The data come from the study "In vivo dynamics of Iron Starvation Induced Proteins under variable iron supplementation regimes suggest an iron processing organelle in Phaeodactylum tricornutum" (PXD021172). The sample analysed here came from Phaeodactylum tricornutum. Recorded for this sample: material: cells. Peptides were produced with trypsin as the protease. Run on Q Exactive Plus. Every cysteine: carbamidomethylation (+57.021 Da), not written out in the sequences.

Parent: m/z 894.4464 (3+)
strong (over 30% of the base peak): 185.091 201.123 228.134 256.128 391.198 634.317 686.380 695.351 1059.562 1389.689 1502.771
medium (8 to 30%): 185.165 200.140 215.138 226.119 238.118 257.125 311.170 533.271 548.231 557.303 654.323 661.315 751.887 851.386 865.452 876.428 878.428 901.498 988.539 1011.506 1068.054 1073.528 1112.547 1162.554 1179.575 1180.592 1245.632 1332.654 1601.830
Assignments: y6 (686.380) | y14 (1389.689) | b3 (256.128) | b2 (185.091) | y15 (1502.771) | y10 (1059.562) | y14^2 (695.351) | a3 (228.134) | y9 (988.539) | b5 (548.231) | y15^2 (751.887) | int QQ (257.125) | y16 (1601.830) | y13 (1332.654) | int PQ (226.119) | y8 (901.498) | y12 (1245.632) | int LYQQ (533.271) | b6 (661.315) | y17^2 (865.452) | b3-18 (238.118) | b10 (1179.575)
Rank 1: SPAYELYQQVIGSGEASSKPQSQVK
How sure: 0.90
Formula: C117H185N31O41
Monoisotopic mass: 2680.3344 Da
Precursor mass error: -6.4 ppm
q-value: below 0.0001
From protein: Peptidase S59 domain-containing protein (PTTT1_LOCUS11406, A0A8J9T8E7)
Taxon: Phaeodactylum tricornutum
Neutral mass: 2680.317 Da